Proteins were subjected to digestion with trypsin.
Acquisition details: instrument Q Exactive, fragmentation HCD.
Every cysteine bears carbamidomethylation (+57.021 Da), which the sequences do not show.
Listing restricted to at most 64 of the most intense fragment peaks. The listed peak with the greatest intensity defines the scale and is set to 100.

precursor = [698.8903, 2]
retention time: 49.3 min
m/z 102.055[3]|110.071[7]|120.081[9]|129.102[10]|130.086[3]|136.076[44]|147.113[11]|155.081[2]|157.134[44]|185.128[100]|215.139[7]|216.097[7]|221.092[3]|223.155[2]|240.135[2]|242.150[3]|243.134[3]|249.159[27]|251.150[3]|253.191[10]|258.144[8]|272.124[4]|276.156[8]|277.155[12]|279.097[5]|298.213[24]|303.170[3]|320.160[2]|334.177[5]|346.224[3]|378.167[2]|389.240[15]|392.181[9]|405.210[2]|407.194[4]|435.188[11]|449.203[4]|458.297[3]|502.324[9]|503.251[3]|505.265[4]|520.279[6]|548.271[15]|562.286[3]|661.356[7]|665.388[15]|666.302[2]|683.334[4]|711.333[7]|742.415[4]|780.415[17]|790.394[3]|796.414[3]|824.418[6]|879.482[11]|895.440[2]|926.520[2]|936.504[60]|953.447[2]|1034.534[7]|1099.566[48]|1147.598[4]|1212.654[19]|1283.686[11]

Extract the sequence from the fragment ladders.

The precursor m/z of 698.8903 at charge 2+ translates to a neutral mass of 1395.766 Da.

y ladder, starting at 19.018 for water plus a proton, read from the C-terminus:
y1 147.113: +128.095 = K
y2 276.156: +129.043 = E
y3 389.240: +113.084 = L/I
y4 502.324: +113.084 = L/I
y5 665.388: +163.064 = Y
y6 780.415: +115.027 = D
y7 879.482: +99.067 = V
y8 936.504: +57.022 = G
y9 1099.566: +163.062 = Y
y10 1212.654: +113.088 = L/I
y11 1283.686: +71.032 = A
Whole peptide (MH+) minus the last y ion: 113.09 = L/I

b ladder as read from the N-terminus, with a proton (1.007) as the base:
b2 185.128: +184.121 = a gap consistent with A + L/I
b3 298.213: +113.085 = L/I

The matching sequence is IALYGVDYLIEK, which has a calculated mass of 1395.765 Da. Caveat: nothing in these steps tells L from I.

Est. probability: 99%
Peak annotations: 147.113: y(1)+, 276.156: y(2)+, 389.240: y(3)+, 502.324: y(4)+, 665.388: y(5)+, 780.415: y(6)+, 879.482: y(7)+, 936.504: y(8)+, 1099.566: y(9)+, 1212.654: y(10)+, 1283.686: y(11)+, 185.128: b(2)+, 298.213: b(3)+, 129.102: y(1)-H2O+, 130.086: y(1)-NH3+, 258.144: y(2)-H2O+, 157.134: a(2)+, 215.139: int. IE-CO, 221.092: int. YG, 243.134: int. IE, 249.159: int. LY-CO, 272.124: int. GVD, 277.155: int. LY, 279.097: int. DY, 320.160: int. YGV, 334.177: int. LYG, 378.167: int. VDY, 392.181: int. DYL, 405.210: int. ALYG, 435.188: int. YGVD, 505.265: int. DYLI, 102.055: imm(E), 136.076: imm(Y)